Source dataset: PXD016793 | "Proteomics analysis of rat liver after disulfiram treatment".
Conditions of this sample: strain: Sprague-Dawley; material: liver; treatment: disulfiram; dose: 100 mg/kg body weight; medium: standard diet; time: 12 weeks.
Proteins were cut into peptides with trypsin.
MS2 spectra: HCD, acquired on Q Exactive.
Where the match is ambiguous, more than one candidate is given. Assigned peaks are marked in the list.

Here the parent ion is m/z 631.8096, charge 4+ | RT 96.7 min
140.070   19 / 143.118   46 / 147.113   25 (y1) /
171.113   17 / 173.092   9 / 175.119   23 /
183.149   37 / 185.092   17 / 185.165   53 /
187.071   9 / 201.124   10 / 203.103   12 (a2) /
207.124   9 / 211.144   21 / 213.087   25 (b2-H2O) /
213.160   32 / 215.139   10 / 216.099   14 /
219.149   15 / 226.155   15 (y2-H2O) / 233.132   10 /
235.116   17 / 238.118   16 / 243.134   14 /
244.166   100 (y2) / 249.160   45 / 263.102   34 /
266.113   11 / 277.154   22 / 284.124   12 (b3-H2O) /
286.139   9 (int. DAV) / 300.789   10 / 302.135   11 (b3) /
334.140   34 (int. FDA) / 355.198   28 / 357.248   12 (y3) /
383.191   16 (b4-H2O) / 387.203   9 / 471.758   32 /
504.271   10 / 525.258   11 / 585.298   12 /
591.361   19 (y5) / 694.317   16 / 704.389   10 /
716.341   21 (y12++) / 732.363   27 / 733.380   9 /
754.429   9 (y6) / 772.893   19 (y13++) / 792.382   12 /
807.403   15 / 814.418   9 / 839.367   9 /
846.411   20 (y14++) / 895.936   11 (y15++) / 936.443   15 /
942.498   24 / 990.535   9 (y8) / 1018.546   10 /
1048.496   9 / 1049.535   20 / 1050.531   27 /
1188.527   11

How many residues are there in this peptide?
22 residues long.

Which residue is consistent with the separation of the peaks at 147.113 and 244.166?
Observed 97.053, residue mass 97.053, matched to proline (P).

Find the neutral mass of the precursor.
2523.209 Da, obtained as 4 × (m/z − 1.00728).

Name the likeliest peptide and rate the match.
ETAVFDAVM(ox)IC(cam)SGHHVYPHLPK (99%)

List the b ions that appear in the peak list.
b3.